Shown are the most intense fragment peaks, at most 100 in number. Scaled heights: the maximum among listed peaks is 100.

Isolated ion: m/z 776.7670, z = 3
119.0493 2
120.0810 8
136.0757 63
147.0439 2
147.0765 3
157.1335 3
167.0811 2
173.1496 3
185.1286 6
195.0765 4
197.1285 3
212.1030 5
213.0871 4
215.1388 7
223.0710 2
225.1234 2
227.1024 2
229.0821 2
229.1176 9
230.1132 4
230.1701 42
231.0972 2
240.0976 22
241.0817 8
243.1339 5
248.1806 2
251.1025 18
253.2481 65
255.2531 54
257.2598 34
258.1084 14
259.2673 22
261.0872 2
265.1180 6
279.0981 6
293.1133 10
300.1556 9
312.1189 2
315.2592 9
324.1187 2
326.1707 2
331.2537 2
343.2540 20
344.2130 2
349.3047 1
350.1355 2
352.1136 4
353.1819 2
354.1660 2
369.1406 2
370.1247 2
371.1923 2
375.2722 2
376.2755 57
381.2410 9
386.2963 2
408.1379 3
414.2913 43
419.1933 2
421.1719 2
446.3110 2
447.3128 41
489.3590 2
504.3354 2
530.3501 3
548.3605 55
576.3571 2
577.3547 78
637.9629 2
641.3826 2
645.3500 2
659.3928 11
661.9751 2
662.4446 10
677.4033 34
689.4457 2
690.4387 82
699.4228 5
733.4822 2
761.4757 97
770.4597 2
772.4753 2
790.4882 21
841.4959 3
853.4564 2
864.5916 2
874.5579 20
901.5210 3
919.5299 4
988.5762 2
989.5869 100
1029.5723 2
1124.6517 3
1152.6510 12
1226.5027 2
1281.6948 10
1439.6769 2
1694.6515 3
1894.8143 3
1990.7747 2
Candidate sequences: {"[+229.1629]-LAYIALDYEQELETAK[+229.1629]": "99%"}
PTMs: a TMT 6/10/11-plex tag on the N-terminus and a TMT 6/10/11-plex tag on K16
Monoisotopic mass: 2327.2666 Da
Matched intensity: 76%
Precursor neutral mass: 2327.279 Da
Stretches of unproven order: none
Peak identities: 376.2755 is y1, 447.3128 is y2, 548.3605 is y3, 677.4033 is y4, 790.4882 is y5, 919.5299 is y6, 343.2540 is b1, 414.2913 is b2, 577.3547 is b3, 690.4387 is b4, 761.4757 is b5, 874.5579 is b6, 989.5869 is b7, 1152.6510 is b8, 1281.6948 is b9, 530.3501 is y3-H2O, 659.3928 is y4-H2O, 772.4753 is y5-H2O, 901.5210 is y6-H2O, 1029.5723 is y7-H2O, 315.2592 is a1, 386.2963 is a2, 662.4446 is a4, 733.4822 is a5, 1124.6517 is a8, 157.1335 is IA-CO internal, 185.1286 is IA internal, 213.0871 is ET-H2O internal, 215.1388 is EL-CO internal, 225.1234 is EL-H2O internal, 229.1176 is LD internal, 230.1132 is EQ-CO internal, 231.0972 is ET internal, 240.0976 is EQ-H2O internal, 243.1339 is EL internal, 251.1025 is DY-CO internal, 258.1084 is EQ internal, 265.1180 is YE-CO internal, 279.0981 is DY internal, 293.1133 is YE internal, 300.1556 is ALD internal, 353.1819 is QEL-H2O internal, 371.1923 is QEL internal, 408.1379 is DYE internal, 421.1719 is YEQ internal, 136.0757 is imm. Y, 230.1701 is tag ion

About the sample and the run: Derived from Lathyrus oleraceus subsp. oleraceus. Experimental condition: material: seed protein isolate. Protein digestion was performed with trypsin. The spectra were recorded on Q Exactive.